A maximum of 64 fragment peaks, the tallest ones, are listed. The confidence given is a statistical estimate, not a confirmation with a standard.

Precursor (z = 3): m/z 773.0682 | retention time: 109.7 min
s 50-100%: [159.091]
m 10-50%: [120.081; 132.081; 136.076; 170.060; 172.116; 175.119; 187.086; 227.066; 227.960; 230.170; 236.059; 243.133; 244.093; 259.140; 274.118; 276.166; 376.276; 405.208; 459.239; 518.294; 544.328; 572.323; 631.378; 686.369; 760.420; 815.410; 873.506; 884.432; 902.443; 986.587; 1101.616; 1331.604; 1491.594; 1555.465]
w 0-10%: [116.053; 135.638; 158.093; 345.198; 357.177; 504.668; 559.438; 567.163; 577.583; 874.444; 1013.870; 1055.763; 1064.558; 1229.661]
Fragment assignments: 175.119 (y1 +R), 276.166 (y2 +T), 405.208 (y3 +E), 518.294 (y4 +I), 631.378 (y5 +L), 760.420 (y6 +E), 873.506 (y7 +L), 986.587 (y8 +L), 1101.616 (y9 +D), 345.198 (b1 +(+229.16)-D), 459.239 (b2 +N), 572.323 (b3 +L), 686.369 (b4 +N), 815.410 (b5 +E), 902.443 (b6 +S), 1331.604 (b9 +WQD), 158.093 (y1-NH3), 259.140 (y2-NH3), 884.432 (b6-H2O), 544.328 (a3), 874.444 (a6), 243.133 (int(LE)), 244.093 (int(NE)), 274.118 (int(SW)), 357.177 (int(LNE)), 159.091 (imm(W)), 230.170 (tag ion)
Hits:
1. (+229.16)-DNLNESWQDLLELIETR [confident]
PTMs: a TMT 6/10/11-plex tag on the N-terminus
Elemental formula: C98[13C]4H162N25[15N]O35
Bonds covered: 15 of 16
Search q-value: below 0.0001
Order taken from the database: W7-Q8

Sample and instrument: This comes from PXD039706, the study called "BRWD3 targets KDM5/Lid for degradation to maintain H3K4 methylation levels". Source organism: Drosophila melanogaster. Recorded for this sample: material: embryos; time: 18-24 h after egg laying; extract: anti-HA immunoprecipitation; mixed conditions: BRWD3-HA IP and Oregon-R control IP, 3 replicates each. The enzyme used for digestion was trypsin. Tandem mass spectra were obtained on Orbitrap Fusion by means of HCD fragmentation.